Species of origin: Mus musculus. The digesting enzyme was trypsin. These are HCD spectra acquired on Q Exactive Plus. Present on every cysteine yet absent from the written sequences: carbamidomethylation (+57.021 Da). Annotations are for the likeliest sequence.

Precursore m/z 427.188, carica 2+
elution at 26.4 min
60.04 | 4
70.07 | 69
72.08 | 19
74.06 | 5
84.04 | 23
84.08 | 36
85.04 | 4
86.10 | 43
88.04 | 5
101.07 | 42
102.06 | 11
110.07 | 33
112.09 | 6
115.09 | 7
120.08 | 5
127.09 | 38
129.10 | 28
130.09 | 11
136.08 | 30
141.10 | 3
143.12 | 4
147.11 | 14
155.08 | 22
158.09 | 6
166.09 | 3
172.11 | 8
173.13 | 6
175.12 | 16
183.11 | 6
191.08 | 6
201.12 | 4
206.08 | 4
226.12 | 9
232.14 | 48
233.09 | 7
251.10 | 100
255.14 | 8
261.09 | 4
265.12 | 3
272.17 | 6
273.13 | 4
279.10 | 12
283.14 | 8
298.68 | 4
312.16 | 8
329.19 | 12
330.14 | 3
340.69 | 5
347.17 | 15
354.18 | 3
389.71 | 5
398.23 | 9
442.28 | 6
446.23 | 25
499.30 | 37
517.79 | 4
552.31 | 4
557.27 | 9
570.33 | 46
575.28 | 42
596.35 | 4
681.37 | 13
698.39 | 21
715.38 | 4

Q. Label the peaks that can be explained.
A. [(175.12, "y1"), (232.14, "y2"), (347.17, "y3"), (446.23, "y4"), (575.28, "y5"), (279.10, "b2"), (158.09, "y1-NH3"), (330.14, "y3-NH3"), (557.27, "y5-H2O"), (261.09, "b2-H2O"), (88.04, "a1"), (251.10, "a2"), (72.08, "immonium V"), (84.04, "immonium E-H2O"), (102.06, "immonium E"), (112.09, "immonium R-NH3"), (136.08, "immonium Y")]

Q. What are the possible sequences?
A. DYEVDGR 99%

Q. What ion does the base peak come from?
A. The peak at m/z 251.10 is a2: the first 2 residues (DY), charge 1+, minus CO.

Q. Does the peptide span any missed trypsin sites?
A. No missed cleavages.

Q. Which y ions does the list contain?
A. y1, y2, y3, y4 and y5.